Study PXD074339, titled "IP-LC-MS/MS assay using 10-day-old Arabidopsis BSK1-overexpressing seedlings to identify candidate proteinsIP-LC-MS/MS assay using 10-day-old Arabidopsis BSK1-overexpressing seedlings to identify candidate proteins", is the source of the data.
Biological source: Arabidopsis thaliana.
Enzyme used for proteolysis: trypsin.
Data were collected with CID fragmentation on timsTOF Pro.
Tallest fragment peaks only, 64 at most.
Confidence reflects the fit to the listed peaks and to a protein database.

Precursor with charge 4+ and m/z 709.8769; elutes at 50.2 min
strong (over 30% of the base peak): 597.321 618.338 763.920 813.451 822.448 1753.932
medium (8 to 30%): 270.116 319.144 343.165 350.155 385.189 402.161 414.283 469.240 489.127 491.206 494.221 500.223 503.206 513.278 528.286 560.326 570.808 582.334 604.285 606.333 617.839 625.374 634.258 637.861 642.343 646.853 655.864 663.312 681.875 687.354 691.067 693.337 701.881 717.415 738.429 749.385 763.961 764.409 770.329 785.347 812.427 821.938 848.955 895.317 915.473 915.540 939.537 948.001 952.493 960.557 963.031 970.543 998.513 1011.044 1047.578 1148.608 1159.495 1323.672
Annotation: 915.540 y9; 597.321 y11 2+ +YD; 646.853 y12 2+ +V; 848.955 y16 2+; 1753.932 y17 +G; 414.283 b4; 570.808 b12 2+; 606.333 b13 2+ +A; 655.864 b14 2+ +V; 822.448 b17 2+ +SFV; 642.343 y6-NH3; 1011.044 y20-H2O 2+; 582.334 b6-NH3; 952.493 b10-H2O; 763.920 b16-H2O 2+; 764.409 b16-NH3 2+; 813.451 b17-H2O 2+; 343.165 int DGIG; 385.189 int GQAQ
Candidate: KVSVGQAQDGIGAVSFVYDKAGQVVEGK
Probability correct: 0.90
Also possible: none close
PTMs: none; Calculated mass: 2835.4767 Da; Precursor mass error: +0.6 ppm; Precursor neutral mass: 2835.478 Da